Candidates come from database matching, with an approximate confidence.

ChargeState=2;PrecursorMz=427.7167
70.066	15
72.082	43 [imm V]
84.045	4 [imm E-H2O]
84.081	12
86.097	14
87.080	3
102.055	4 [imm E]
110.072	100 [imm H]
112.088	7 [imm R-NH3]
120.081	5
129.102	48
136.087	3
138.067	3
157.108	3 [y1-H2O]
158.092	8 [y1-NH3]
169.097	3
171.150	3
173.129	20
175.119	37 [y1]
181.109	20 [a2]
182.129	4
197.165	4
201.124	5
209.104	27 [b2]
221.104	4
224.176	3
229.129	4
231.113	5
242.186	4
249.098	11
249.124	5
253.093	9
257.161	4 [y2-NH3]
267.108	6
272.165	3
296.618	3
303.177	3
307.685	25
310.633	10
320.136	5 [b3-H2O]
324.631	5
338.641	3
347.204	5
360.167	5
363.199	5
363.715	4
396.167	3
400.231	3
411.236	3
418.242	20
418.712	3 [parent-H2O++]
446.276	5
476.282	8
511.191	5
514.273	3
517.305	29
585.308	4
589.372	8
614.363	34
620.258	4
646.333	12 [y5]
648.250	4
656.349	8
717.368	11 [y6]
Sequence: HAEGWVR
Confidence in the match: 0.95
Runners-up: none found
Mods: none
Molecular formula: C38H55N13O10
Precursor error: -0.7 ppm
Share of listed intensity explained: 42%
Bond coverage: 3 of 6
Protein match: Cyclic dehypoxanthine futalosine synthase (mqnC, Q0RRX5)
Organism: Frankia alni
Precursor neutral mass: 853.419 Da
Order not shown by the fragments: E3-V6

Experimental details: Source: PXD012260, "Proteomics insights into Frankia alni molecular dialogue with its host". The biological material was derived from Frankia alni ACN14a. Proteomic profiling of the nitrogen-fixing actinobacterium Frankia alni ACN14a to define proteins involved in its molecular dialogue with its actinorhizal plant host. Sample conditions: strain: ACN14a. Digested with trypsin. Analysis was carried out on Q Exactive.